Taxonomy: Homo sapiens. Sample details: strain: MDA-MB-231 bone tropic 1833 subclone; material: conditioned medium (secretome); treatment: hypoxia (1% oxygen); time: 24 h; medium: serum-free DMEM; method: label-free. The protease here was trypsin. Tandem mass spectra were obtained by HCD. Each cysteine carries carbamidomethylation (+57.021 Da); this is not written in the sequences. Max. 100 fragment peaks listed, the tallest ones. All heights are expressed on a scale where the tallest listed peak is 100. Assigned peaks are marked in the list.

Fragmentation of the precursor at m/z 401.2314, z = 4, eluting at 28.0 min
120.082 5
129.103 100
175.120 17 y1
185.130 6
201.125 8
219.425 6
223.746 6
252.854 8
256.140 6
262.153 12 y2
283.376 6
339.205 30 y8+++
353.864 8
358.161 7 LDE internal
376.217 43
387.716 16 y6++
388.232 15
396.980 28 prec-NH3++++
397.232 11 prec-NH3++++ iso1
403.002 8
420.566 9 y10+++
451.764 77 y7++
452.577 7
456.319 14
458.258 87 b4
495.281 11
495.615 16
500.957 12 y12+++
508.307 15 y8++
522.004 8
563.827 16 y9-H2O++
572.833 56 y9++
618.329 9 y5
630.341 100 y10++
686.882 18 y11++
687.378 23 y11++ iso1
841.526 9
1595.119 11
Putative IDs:
#1 TKLDELKRQEVSR (confidence 99%)
Chemical formula: C67H120N22O23
Calculated monoisotopic mass: 1600.8897 Da
Cleavages seen: 10 of 12
Observed mass: 1600.896 Da